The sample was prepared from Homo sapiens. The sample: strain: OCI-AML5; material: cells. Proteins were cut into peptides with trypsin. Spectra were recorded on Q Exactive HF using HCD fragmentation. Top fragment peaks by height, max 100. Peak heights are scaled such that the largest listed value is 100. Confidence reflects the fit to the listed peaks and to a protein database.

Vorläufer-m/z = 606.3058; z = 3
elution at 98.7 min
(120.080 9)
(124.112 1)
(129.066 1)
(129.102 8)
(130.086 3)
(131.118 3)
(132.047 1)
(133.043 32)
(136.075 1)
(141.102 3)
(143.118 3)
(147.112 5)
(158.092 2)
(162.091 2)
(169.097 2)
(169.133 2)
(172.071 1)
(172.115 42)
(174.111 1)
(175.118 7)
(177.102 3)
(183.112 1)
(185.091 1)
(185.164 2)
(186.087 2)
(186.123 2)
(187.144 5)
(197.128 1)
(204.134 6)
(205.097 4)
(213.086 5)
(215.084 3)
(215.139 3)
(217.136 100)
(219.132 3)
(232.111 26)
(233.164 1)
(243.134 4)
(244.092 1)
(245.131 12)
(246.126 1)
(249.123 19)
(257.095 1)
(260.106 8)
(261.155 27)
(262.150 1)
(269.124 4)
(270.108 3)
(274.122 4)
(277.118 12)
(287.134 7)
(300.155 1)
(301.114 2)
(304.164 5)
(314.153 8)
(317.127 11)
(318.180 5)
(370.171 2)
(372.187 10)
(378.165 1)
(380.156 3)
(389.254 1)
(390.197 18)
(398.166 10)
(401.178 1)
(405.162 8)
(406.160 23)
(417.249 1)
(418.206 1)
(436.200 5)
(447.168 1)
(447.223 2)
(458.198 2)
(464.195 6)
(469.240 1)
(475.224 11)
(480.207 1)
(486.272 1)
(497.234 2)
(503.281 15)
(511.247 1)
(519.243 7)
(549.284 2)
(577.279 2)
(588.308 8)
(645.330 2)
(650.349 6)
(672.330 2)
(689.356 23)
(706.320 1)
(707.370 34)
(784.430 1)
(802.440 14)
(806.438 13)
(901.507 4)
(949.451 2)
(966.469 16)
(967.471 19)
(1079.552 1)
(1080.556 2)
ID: GLISTPPSDM[+15.9949]LPTTEGGK
Est. probability: 90%
Formula: C77H129N19O29S
Intensity explained: 11%
Backbone bonds with an ion: 5 of 17
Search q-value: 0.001
Protein: BTB/POZ domain-containing protein 7 (BTBD7, Q9P203)
Taxon: Homo sapiens
Annotation: 129.102 -> y_1-H2O | 130.086 -> y_1-NH3 | 143.118 -> a_2 | 147.112 -> y_1 | 186.123 -> y_2-H2O | 204.134 -> y_2 | 246.126 -> y_5++ | 261.155 -> y_3 | 372.187 -> y_4-H2O | 390.197 -> y_4